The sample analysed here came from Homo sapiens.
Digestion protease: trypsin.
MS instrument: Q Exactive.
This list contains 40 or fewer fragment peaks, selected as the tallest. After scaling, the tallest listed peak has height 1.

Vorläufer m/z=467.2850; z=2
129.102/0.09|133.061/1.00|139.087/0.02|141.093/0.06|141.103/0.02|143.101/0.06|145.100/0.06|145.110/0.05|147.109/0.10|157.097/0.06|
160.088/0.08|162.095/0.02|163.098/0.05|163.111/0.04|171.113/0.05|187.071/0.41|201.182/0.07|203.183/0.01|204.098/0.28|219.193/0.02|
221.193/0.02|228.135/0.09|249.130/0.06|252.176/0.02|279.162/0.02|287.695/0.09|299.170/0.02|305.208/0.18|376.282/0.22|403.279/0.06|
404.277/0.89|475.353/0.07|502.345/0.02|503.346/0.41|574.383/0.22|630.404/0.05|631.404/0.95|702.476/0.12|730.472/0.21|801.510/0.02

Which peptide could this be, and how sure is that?
[iTRAQ8plex]-VVAGVAN (confident)

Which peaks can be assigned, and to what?
y1+ at 133.061 | y2+ at 204.098 | b1+ at 404.277 | b2+ at 503.346 | b3+ at 574.383 | b4+ at 631.404 | b5+ at 730.472 | b6+ at 801.510 | y2-NH3+ at 187.071 | a1+ at 376.282 | a2+ at 475.353 | a5+ at 702.476 | internal GV-CO at 129.102 | internal GV at 157.097 | internal VA at 171.113 | internal VAG at 228.135 | internal AGVA at 299.170

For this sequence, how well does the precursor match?
The calculated m/z equals 467.2872; accordingly, the error equals -4.6 ppm.

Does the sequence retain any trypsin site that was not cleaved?
The peptide contains none.